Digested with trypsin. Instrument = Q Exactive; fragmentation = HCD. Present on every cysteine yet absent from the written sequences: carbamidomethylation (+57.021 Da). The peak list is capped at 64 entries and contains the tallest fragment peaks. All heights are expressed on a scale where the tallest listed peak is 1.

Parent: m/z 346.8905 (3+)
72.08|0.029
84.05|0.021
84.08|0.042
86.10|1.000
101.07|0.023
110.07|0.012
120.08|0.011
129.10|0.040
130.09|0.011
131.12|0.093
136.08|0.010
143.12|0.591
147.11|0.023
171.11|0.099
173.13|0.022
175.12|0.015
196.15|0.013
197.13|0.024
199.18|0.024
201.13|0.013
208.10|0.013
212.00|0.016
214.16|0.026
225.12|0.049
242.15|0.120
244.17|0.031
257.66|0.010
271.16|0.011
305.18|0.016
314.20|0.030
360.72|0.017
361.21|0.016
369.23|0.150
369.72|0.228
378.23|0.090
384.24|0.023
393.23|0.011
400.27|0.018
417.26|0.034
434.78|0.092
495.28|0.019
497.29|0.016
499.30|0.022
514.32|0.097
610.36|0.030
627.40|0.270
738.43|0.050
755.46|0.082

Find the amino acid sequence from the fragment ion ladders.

A precursor at m/z 346.8905 with charge 3+ means a neutral mass of 1037.650 Da.

The y series goes from the C-terminus, and its starting value is water plus a proton (19.018):
y1 147.11: +128.09 = K
y2 244.17: +97.06 = P
y3 400.27: +156.10 = R
y4 514.32: +114.05 = N
y5 627.40: +113.08 = L/I
y6 755.46: +128.06 = Q
Mass difference, last y ion to MH+: 283.20 = a stretch of undetermined residues

That gives {283.20}QLNRPK; these steps do not settle the rest. L = Leu or Ile.

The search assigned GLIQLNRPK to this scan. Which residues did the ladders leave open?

- GLI: calculated 283.190, observed 283.20
Calculated mass 1037.635 Da; observed 1037.650 Da.

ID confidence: 99%
Labelled peaks: 86.10 (imm(L/I)), 143.12 (a2), 627.40 (y5), 369.72 (y6-NH3 2+), 242.15 (internal IQ), 171.11 (b2), 514.32 (y4), 434.78 (y7 2+), 378.23 (y6 2+), 755.46 (y6), 738.43 (y6-NH3), 84.08 (imm(K-NH3)), 129.10 (y1-H2O), 244.17 (y2), 314.20 (y5 2+), 214.16 (internal IQ-CO), 384.24 (internal LNR), 101.07 (imm(Q)), 147.11 (y1), 84.05 (imm(Q-NH3)), 400.27 (y3), 497.29 (y4-NH3), 130.09 (y1-NH3), 271.16 (internal NR), 257.66 (y4 2+)